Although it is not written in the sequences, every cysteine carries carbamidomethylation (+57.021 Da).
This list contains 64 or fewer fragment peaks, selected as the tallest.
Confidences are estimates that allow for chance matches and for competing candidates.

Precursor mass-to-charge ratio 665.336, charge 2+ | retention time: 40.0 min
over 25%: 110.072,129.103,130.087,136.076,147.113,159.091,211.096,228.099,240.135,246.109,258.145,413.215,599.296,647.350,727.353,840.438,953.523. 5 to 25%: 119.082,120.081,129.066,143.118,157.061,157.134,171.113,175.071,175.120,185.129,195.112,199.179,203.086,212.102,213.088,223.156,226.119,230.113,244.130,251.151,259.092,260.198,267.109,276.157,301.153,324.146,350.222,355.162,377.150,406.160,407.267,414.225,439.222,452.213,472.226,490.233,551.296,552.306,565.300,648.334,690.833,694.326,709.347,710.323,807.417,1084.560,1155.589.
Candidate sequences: {"SSAMLLQWHEK": "99%"}
Molecular formula: C59H92N16O17S
Monoisotopic mass: 1328.6547 Da
Matched intensity: 60%
Bonds covered: 9 of 10
Neutral mass: 1328.657 Da
Peak annotations: y1-H2O = 129.103, y6 = 840.438, y7 = 953.523, b3-H2O = 228.099, y3 = 413.215, y4 = 599.296, b3 = 246.109, Imm-H = 110.072, y1 = 147.113, y5 = 727.353, Imm-W = 159.091, y2-H2O = 258.145, y1-NH3 = 130.087, y2 = 276.157, y5-NH3 = 710.323, internal HE = 267.109, b2-H2O = 157.061, y8 = 1084.560, b4 = 377.150, internal WH = 324.146, y5-H2O = 709.347, b5-H2O = 472.226, b5 = 490.233, internal AM = 203.086, b2 = 175.071

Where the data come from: The analysed material came from Homo sapiens. Fragmentation by HCD.